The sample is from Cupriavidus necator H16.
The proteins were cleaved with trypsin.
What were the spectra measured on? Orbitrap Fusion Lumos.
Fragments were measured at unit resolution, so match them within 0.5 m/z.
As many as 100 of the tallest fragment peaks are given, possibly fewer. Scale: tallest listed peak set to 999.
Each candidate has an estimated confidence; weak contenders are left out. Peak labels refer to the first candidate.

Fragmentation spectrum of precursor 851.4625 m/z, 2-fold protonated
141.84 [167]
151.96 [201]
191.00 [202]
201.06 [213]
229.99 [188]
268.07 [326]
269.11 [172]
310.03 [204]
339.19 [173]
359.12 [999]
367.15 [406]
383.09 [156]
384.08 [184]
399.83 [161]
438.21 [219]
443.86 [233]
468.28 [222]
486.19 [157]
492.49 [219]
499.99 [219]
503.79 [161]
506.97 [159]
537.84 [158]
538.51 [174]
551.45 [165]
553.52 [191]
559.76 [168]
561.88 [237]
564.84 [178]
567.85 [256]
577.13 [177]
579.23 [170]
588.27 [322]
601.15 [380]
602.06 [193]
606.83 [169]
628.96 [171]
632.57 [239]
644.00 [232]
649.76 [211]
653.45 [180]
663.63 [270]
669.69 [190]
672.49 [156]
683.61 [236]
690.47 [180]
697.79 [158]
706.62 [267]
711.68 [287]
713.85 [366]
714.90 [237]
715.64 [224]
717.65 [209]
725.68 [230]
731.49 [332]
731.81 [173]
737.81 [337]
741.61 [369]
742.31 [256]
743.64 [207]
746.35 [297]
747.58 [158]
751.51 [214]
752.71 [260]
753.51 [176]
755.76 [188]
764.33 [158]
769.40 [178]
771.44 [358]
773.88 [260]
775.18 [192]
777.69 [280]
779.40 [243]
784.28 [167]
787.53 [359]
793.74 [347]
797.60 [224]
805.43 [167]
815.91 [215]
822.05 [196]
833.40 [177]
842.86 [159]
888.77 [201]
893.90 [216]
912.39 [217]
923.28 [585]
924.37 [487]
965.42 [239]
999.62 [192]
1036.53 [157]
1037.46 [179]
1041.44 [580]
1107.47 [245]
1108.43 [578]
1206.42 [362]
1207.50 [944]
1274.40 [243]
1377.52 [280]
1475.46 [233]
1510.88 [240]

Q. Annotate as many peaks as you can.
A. 359.12 -> y3 +PSR, 923.28 -> y8, 1036.53 -> y9 +I, 1107.47 -> y10 +A, 1206.42 -> y11 +V, 737.81 -> y14++ +PGI, 793.74 -> y15++ +L, 383.09 -> b4, 779.40 -> b8, 742.31 -> y7-H2O, 577.13 -> b6-H2O, 201.06 -> a2

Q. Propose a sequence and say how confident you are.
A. DLPGIVAIYNSTVPSR - 0.99

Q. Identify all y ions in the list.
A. y3, y8, y9, y10, y11, y14 and y15.

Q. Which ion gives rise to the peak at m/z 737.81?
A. The ion y14++ accounts for m/z 737.81: the last 14 residues (PGIVAIYNSTVPSR), charge 2+.

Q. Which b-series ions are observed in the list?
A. b4 and b8.